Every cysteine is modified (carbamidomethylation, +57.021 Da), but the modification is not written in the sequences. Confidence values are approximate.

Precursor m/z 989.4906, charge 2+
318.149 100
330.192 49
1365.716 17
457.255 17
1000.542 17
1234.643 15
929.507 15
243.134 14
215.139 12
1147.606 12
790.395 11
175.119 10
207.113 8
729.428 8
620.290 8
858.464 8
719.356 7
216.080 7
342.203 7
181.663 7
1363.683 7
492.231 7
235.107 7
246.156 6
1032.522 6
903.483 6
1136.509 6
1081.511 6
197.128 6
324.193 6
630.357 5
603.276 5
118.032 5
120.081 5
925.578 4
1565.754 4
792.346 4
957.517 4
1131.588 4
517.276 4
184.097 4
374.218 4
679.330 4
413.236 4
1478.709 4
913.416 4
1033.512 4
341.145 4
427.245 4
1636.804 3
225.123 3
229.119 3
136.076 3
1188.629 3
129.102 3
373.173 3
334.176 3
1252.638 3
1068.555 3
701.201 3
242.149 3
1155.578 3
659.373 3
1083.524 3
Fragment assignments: [(175.119, "y_1"), (246.156, "y_2"), (630.357, "y_6"), (729.428, "y_7"), (858.464, "y_8"), (929.507, "y_9"), (1000.542, "y_10"), (1147.606, "y_11"), (1234.643, "y_12"), (1363.683, "y_13"), (1478.709, "y_14"), (1565.754, "y_15"), (243.134, "b_2"), (342.203, "b_3"), (413.236, "b_4"), (225.123, "b_2-H2O"), (324.193, "b_3-H2O"), (215.139, "a_2"), (242.149, "int(VAA)"), (373.173, "int(VASD)"), (120.081, "immonium F")]
Proposed sequence: ELVASDESFAAEVAALEAR 99%
PTMs: none
Calculated mass: 1976.9691 Da
Explained intensity: 31%
Cleavages seen: 14 of 18
Protein match: Peptide chain release factor 1 (prfA, P9WHG3)
Protein positions: 66-84
Measured neutral mass: 1976.967 Da

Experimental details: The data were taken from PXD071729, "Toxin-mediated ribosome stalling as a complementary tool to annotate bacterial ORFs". Taxon: Mycobacterium tuberculosis H37Rv. Proteolytic enzyme: trypsin. MS used: Orbitrap Eclipse.